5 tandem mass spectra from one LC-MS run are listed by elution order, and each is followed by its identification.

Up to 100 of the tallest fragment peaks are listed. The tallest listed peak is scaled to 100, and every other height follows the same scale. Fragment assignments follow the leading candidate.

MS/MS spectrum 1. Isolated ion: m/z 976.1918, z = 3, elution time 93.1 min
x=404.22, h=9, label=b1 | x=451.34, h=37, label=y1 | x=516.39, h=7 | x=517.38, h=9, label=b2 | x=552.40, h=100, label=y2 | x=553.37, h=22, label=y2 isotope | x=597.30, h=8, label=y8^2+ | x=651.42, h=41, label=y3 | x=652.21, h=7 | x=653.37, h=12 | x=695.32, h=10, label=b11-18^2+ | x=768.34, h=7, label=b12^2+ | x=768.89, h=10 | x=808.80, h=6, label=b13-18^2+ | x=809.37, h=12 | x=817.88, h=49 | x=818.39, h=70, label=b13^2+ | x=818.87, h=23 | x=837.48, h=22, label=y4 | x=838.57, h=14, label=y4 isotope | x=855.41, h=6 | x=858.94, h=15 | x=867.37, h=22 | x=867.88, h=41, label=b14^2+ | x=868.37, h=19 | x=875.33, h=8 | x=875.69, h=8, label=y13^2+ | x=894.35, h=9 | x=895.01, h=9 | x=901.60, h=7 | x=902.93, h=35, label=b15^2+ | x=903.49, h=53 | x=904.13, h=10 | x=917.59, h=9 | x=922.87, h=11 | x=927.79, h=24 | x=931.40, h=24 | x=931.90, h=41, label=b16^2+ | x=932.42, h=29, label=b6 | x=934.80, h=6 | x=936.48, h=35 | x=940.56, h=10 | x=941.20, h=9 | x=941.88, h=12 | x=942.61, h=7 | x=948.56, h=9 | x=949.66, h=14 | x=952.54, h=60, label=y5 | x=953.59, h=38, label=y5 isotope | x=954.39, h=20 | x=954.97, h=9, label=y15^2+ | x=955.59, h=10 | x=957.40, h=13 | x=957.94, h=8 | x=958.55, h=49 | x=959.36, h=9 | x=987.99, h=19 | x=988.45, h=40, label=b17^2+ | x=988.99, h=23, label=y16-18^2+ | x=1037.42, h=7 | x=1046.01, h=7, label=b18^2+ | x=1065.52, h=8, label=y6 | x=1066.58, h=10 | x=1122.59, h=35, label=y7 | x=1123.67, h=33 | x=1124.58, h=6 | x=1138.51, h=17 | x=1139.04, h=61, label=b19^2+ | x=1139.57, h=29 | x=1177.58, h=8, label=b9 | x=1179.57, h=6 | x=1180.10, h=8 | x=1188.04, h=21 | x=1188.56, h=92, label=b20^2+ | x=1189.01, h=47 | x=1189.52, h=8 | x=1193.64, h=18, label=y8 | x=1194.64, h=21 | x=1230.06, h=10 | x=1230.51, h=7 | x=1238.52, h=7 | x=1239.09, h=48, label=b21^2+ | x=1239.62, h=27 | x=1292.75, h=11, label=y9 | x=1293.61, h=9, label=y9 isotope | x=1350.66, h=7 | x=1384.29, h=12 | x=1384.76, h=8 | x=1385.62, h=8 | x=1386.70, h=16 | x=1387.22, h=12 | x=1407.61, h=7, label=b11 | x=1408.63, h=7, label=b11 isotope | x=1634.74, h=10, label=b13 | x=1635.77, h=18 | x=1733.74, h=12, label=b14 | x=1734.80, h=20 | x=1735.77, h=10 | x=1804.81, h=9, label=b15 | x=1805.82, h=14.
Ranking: {"[+304.2071]-VLDDQGSGTTEQVVAGIDWVTK[+304.2071]": 0.99}
PTMs: a TMTpro tag on the N-terminus and a TMTpro tag on K22 | Stretches of unproven order: D3-G6, G8-T9, T10-E11

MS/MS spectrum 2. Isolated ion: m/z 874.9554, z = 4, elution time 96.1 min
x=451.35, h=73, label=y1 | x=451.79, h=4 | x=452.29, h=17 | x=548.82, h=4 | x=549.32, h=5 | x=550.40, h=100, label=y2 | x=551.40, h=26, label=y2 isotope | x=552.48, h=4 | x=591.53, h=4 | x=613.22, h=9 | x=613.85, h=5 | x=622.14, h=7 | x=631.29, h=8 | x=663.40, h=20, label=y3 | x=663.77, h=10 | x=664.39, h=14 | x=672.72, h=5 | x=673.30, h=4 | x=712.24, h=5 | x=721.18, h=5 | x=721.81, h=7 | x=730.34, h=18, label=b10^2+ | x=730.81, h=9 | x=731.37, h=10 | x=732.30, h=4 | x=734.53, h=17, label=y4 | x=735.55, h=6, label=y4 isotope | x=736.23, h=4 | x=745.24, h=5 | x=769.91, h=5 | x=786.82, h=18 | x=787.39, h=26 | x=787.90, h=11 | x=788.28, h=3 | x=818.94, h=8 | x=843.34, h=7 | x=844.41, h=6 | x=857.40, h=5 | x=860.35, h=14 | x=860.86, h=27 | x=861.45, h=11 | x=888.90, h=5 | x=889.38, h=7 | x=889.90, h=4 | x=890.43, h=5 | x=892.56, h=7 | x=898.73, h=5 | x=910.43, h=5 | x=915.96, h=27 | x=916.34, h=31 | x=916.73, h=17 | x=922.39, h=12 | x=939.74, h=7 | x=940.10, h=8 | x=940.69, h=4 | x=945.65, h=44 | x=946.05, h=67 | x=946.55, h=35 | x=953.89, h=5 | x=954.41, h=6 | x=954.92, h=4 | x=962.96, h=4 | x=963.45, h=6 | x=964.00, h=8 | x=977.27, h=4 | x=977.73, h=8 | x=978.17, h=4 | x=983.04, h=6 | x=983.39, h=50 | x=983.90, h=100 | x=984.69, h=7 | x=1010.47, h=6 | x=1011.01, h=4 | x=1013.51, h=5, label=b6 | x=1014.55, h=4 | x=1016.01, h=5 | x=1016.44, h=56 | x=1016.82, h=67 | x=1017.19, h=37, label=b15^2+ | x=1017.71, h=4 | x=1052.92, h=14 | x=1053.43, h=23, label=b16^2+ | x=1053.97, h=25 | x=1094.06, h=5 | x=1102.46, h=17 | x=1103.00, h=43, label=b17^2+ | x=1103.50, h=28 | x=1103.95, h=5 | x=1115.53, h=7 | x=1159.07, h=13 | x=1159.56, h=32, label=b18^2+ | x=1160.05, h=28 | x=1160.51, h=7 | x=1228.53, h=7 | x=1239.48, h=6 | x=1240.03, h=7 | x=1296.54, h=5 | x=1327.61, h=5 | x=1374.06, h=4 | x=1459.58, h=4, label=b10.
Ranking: {"[+304.2071]-TTFTEETETDLFGEQAVLC[+57.0215]GGTAALVK[+304.2071]": 0.90}
PTMs: a TMTpro tag on the N-terminus, carbamidomethylation on C19 and a TMTpro tag on K27 | Stretches of unproven order: T1-E6, T7-D10, L11-Q15, C19-A23

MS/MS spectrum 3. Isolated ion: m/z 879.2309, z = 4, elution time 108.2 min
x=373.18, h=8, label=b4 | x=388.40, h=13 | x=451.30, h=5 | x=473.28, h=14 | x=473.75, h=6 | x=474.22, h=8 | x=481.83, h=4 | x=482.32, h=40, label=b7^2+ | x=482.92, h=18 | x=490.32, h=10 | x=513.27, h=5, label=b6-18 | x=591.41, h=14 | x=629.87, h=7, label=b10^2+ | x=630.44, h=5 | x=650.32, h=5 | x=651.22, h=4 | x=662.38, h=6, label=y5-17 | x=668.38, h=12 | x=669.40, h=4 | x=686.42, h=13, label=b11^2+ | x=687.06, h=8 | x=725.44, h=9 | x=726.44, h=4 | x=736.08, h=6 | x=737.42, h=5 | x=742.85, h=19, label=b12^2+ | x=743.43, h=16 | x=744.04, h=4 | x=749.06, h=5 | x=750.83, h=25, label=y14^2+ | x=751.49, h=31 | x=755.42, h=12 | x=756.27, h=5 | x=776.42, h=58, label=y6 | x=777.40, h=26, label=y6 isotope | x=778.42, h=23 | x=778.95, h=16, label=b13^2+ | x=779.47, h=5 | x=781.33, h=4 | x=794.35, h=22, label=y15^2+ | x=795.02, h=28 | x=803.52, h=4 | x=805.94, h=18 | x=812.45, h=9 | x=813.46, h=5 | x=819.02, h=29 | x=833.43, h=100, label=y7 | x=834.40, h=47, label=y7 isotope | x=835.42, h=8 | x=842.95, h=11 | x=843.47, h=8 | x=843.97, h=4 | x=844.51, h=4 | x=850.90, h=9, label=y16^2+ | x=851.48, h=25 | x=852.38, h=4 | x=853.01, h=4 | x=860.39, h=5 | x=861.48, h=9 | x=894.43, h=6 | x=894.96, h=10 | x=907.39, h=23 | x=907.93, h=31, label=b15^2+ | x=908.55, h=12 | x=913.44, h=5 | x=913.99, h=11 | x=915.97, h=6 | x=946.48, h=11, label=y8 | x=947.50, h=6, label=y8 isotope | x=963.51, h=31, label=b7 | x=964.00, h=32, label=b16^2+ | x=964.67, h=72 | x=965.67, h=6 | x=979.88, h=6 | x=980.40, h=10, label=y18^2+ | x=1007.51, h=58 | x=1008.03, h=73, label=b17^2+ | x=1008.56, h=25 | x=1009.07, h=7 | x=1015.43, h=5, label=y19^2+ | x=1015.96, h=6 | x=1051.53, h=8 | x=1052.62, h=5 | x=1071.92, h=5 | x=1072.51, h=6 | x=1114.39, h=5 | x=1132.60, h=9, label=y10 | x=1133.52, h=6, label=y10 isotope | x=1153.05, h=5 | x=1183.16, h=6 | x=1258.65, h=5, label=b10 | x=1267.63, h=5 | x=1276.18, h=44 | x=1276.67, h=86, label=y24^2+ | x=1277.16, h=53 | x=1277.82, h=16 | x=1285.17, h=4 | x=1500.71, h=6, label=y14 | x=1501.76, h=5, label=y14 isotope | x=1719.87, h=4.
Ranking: {"[+42.0106]-STAATGK[+304.2071]PVVLIAEELSPATVDALGPDFEIR": 0.99}
PTMs: acetylation on the N-terminus and a TMTpro tag on K7 | Stretches of unproven order: S1-A4, T5-K7, P8-V10, P18-V21, D22-A23, P26-R31

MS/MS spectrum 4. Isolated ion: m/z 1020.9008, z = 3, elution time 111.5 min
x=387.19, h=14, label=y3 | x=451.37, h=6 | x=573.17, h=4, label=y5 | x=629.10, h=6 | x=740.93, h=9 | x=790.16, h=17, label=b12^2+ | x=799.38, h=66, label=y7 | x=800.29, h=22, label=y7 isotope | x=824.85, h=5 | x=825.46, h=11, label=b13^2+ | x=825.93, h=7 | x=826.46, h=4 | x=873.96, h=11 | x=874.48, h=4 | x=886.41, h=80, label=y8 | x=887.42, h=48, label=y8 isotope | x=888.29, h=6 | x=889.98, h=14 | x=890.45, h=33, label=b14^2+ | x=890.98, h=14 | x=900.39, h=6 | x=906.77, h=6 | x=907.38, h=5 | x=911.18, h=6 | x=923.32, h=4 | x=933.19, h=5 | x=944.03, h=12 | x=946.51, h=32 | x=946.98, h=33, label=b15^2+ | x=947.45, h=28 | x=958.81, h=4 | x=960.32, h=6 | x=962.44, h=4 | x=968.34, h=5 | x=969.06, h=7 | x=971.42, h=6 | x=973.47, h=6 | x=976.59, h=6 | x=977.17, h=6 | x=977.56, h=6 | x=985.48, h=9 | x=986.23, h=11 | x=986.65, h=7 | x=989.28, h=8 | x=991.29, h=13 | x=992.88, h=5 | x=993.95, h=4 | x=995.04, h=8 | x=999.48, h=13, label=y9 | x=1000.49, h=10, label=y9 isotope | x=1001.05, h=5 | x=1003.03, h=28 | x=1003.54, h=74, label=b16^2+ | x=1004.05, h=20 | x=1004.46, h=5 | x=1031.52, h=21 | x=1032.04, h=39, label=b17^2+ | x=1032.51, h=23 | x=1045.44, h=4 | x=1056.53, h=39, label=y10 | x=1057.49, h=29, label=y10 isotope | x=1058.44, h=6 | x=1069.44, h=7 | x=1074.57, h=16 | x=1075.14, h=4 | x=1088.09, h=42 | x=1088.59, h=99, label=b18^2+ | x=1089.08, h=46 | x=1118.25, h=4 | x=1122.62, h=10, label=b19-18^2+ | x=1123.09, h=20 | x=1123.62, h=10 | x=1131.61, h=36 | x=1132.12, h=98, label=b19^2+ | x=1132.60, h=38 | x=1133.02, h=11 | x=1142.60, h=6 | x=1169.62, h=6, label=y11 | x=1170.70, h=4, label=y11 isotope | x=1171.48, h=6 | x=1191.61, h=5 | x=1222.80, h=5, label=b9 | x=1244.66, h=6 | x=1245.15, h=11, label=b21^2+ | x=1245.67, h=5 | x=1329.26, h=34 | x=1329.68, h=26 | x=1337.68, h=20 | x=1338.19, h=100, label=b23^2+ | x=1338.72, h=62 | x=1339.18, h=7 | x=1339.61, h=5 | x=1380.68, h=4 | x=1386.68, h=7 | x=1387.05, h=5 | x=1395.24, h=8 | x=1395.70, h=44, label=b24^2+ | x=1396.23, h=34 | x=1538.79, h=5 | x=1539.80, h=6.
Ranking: {"[+304.2071]-AALVHEVVVEQVAELLGLSPESVDPR": 0.99}
PTMs: a TMTpro tag on the N-terminus | Stretches of unproven order: A1-V9, E10-V12, P20-E21, S22-V23, P25-R26

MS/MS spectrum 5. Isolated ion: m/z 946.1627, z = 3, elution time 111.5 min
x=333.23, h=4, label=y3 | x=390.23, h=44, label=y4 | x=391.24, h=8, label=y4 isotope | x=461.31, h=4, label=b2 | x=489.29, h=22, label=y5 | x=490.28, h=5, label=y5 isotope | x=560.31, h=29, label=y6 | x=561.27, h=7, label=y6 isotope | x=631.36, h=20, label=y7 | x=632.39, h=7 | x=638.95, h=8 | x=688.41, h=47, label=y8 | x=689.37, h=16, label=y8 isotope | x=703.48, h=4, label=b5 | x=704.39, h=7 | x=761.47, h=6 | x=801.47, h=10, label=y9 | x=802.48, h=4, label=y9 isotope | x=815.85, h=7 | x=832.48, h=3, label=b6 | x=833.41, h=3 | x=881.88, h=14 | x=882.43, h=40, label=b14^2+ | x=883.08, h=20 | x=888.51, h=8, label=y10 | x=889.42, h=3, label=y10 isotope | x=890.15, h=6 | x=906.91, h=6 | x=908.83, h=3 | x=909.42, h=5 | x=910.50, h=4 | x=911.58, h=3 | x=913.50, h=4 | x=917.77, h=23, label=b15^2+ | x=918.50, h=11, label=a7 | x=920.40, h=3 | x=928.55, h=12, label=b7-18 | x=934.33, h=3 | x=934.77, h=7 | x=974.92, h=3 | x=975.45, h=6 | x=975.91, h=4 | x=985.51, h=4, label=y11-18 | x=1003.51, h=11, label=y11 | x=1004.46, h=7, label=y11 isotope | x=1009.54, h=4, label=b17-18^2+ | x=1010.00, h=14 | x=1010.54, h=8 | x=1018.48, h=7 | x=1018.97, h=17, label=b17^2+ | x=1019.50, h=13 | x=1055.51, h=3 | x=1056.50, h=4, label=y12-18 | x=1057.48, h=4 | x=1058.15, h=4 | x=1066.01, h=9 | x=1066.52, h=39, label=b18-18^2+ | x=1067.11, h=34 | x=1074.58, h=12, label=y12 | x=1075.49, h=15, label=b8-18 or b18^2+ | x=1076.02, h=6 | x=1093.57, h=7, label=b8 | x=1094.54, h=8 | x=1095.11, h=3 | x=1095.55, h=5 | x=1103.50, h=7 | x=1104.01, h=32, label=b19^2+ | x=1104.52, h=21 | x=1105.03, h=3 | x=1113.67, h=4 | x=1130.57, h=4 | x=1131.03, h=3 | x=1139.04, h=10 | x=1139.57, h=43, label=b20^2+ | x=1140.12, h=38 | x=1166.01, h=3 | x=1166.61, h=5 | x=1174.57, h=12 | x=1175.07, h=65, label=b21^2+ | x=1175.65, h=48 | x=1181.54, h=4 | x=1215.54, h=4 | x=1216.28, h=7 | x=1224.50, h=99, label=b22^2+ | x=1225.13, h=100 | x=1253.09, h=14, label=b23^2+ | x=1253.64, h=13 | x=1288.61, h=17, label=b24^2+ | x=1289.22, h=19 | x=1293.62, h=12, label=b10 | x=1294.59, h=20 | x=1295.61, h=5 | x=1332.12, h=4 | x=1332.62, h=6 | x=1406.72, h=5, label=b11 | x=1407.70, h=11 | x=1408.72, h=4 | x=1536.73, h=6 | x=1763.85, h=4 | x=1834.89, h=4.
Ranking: {"[+304.2071]-GVNGAENFSIIENLADSLGAAVGASR": 0.99}
PTMs: a TMTpro tag on the N-terminus | Stretches of unproven order: G1-V2, N3-A5, N7-F8, S9-I10, E12-L14, S25-R26

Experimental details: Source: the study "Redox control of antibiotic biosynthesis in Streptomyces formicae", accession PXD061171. The specimen is from Streptomyces formicae. Sample conditions: material: whole-cell biomass; medium: SFM agar; time: 5 days growth. Enzymatic digestion was performed using trypsin. Acquired on Orbitrap Eclipse with CID. Fragment m/z values are accurate only to about 0.5.